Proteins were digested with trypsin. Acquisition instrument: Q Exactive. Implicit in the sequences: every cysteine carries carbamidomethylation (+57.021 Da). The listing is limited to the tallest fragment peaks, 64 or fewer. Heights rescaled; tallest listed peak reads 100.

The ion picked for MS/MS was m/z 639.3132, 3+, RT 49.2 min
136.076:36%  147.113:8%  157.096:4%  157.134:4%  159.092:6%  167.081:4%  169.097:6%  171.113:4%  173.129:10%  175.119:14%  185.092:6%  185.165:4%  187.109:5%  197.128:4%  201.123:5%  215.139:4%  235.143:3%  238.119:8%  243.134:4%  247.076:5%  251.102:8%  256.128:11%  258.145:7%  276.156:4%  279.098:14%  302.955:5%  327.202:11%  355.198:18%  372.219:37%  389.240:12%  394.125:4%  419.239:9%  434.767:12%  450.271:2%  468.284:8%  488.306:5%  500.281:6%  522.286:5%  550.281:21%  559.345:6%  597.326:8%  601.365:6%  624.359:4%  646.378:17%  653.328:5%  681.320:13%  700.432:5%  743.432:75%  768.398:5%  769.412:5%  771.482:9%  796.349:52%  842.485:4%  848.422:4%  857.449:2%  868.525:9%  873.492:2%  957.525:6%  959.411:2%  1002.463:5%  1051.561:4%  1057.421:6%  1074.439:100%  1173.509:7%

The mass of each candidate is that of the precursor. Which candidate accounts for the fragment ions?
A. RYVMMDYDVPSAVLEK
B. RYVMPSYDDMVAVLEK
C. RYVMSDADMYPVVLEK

A

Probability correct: 0.99
Assignments:
* 1074.44 = b8
* 743.43 = y7
* 796.35 = b6
* 372.22 = y7^2
* 136.08 = immonium Y
* 550.28 = b4
* 355.20 = internal VPSA
* 646.38 = y6
* 279.10 = internal DY
* 681.32 = b5
* 389.24 = y3
* 256.13 = internal PSA
* 419.24 = b3
* 238.12 = internal PSA-H2O
* 147.11 = y1
* 597.33 = internal PSAVLE
* 468.28 = internal PSAVL
* 251.10 = internal DY-CO
* 258.15 = y2-H2O
* 1173.51 = b9
* 559.35 = y5
* 957.53 = y9
* 1057.42 = b8-NH3
* 185.09 = internal PS
* 653.33 = a5
* 522.29 = a4
* 247.08 = internal MD
* 488.31 = y4
* 394.13 = internal DYD
* 215.14 = internal LE-CO
* 243.13 = internal LE
* 157.10 = internal PS-CO
* 167.08 = internal PS-H2O
* 276.16 = y2
* 171.11 = internal AV
* 197.13 = internal VP
* 959.41 = b7